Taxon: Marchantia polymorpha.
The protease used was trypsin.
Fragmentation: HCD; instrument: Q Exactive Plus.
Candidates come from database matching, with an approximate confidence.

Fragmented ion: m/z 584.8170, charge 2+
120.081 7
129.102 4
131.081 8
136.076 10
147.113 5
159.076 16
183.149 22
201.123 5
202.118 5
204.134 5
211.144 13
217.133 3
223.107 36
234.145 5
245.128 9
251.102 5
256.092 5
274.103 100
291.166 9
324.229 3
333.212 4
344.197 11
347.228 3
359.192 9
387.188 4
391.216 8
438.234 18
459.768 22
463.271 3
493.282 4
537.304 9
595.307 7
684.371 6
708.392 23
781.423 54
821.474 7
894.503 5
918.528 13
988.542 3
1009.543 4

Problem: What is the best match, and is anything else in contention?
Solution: SYPILFDVSK
Certainty: very high, 99%

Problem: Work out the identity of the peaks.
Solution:
- 147.113: y1+ +K
- 234.145: y2+ +S
- 333.212: y3+ +V
- 595.307: y5+ +FD
- 708.392: y6+ +L
- 821.474: y7+ +I
- 918.528: y8+ +P
- 459.768: y8++
- 251.102: b2+ +SY
- 129.102: y1-H2O+
- 223.107: a2+
- 324.229: PIL internal
- 120.081: F immonium
- 136.076: Y immonium

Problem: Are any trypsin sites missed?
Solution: No missed sites.

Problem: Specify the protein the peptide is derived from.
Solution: Allene oxide synthase (Mp_3g21350, A0AAF6B376), residues 82 to 91 (other genes whose proteins hold it: 1).